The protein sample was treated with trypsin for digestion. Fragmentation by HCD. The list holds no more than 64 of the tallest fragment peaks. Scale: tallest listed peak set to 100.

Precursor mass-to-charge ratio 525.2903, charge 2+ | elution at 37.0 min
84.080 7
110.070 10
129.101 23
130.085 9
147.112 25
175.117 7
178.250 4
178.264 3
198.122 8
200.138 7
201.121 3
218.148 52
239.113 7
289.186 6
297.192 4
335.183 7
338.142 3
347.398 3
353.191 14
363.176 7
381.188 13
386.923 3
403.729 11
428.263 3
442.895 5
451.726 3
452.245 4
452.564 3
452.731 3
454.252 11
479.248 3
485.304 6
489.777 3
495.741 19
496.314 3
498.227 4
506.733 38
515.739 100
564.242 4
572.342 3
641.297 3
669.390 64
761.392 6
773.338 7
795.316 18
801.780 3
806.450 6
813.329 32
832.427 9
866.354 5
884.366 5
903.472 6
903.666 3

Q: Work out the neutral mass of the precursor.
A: 1048.566 Da = 2 × (m/z − 1.00728).

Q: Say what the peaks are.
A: 147.112 (y(1) +K); 218.148 (y(2) +A); 289.186 (y(3) +A); 485.304 (y(5) +PV); 572.342 (y(6) +S); 669.390 (y(7) +P); 806.450 (y(8) +H); 403.729 (y(8)^2); 454.252 (y(9)^2 +T); 489.777 (y(10)^2 +A); 381.188 (b(4)); 761.392 (b(8)); 832.427 (b(9) +A); 903.472 (b(10) +A); 452.245 (b(10)^2); 129.101 (y(1)-18); 130.085 (y(1)-17); 200.138 (y(2)-18); 201.121 (y(2)-17); 363.176 (b(4)-18); 353.191 (a(4)); 239.113 (TH internal); 84.080 (imm. K-17); 110.070 (imm. H)

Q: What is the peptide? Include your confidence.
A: AATHPSPVAAK
How sure: near certain

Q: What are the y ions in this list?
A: y1, y2, y3, y5, y6, y7, y8, y9 and y10.

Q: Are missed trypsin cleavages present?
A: Missed cleavages: none.

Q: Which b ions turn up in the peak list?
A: b4, b8, b9 and b10.

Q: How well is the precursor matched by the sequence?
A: The error is -0.5 ppm, given a calculated m/z of 525.2905.